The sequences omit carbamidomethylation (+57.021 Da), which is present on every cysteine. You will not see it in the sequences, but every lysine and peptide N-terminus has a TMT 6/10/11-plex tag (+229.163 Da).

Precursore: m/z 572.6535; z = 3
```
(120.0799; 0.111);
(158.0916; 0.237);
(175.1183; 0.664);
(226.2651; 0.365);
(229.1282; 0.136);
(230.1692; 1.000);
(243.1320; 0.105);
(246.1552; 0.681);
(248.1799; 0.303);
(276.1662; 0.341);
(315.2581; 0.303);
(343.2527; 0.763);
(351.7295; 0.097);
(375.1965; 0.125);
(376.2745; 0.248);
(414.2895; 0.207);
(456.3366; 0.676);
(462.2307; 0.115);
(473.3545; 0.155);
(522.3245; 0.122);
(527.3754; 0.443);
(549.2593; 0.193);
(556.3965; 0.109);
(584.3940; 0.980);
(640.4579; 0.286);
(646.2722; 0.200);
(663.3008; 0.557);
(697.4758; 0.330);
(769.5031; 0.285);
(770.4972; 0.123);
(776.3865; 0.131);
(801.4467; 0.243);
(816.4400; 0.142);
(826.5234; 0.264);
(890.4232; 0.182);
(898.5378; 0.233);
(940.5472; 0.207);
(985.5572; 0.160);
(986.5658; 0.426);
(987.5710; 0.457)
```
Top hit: LLQLENINSGETR
Conf.: confident, 99%
Mods: only the fixed ones
Monoisotopic mass: 1714.9417 Da
Mass error: -1.7 ppm
Bonds covered: 11 of 12
Taxon: Homo sapiens
Order taken from the database: G10-E11
Peak identities:
y1-NH3	158.0916
y1	175.1183
intact tag	230.1692
int LE	243.1320
y2	276.1662
a1	315.2581
b1	343.2527
b2	456.3366
y4	462.2307
y5	549.2593
a3	556.3965
b3	584.3940
y6-NH3	646.2722
y6	663.3008
b4	697.4758
y7	776.3865
b5	826.5234
y8	890.4232

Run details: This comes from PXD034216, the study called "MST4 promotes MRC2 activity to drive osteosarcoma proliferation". The origin of the sample is Homo sapiens. Proteolysis: trypsin. For these measurements the instrument was Orbitrap Fusion and fragmentation was done by HCD.